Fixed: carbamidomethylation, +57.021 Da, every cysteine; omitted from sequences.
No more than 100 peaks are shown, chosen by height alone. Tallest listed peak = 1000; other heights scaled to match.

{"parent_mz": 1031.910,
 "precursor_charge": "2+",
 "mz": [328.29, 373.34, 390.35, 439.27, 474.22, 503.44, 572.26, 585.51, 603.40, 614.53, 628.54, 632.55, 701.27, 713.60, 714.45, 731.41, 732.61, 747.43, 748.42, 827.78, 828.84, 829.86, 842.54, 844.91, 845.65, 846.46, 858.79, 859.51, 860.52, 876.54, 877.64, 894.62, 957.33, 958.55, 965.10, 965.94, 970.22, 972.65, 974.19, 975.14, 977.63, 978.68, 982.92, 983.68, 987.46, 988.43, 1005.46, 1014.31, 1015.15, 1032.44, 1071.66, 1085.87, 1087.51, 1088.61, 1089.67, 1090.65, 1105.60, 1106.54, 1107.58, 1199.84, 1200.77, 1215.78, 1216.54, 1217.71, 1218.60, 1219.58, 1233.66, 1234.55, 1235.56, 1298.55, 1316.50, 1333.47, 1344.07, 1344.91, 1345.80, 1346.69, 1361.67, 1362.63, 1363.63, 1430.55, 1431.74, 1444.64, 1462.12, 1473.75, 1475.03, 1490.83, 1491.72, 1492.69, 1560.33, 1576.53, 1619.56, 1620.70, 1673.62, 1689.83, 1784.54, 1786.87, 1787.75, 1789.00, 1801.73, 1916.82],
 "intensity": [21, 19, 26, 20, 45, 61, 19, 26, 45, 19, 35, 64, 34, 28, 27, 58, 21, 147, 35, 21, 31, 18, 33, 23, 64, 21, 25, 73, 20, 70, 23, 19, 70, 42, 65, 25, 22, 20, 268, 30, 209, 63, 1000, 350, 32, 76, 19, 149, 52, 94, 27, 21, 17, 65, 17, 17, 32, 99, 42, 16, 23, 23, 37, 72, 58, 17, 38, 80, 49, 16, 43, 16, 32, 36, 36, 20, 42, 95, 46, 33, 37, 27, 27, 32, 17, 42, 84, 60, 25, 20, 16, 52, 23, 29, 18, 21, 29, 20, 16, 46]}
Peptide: FQS[Phospho]EEQQQ[Deamidated]TEDELQDK, 75% / FQS[Phospho]EEQQ[Deamidated]QTEDELQDK, 20% / FQS[Phospho]EEQ[Deamidated]QQTEDELQDK, 5%
The doubt is over which residue is modified.
Peak annotations (top candidate): 390.35 -> y3 | 474.22 -> b4-H3PO4 | 503.44 -> y4 | 572.26 -> b4 | 603.40 -> b5-H3PO4 | 632.55 -> y5 | 701.27 -> b5 | 731.41 -> b6-H3PO4 | 747.43 -> y6 | 748.42 -> y6 13C | 876.54 -> y7 | 877.64 -> y7 13C | 957.33 -> b7 | 977.63 -> y8 | 978.68 -> y8 13C | 982.92 -> parent-H3PO4++ | 988.43 -> b8-H3PO4 | 1088.61 -> y9-H2O | 1106.54 -> y9 | 1107.58 -> y9 13C | 1216.54 -> y10-H2O | 1234.55 -> y10 | 1235.56 -> y10 13C | 1298.55 -> b10-H2O | 1316.50 -> b10 | 1333.47 -> b11-H3PO4 | 1362.63 -> y11 | 1363.63 -> y11 13C | 1431.74 -> b11 | 1473.75 -> y12-H2O | 1491.72 -> y12 | 1492.69 -> y12 13C | 1620.70 -> y13 | 1673.62 -> b13 | 1689.83 -> y14-H3PO4 | 1787.75 -> y14 | 1801.73 -> b14 | 1916.82 -> b15

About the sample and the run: Taxonomy: Arabidopsis thaliana. Conditions of this sample: strain: Columbia-0; genotype: wild type; time: 10 d growth, 5 min treatment; medium: modified Murashige and Skoog liquid medium with 1% sucrose; extract: soluble fraction, phosphopeptides enriched by TiO2; fraction: SCX fraction 4. The instrument in this experiment was LTQ Orbitrap. Low-resolution MS/MS; allow 0.5 m/z on fragment masses.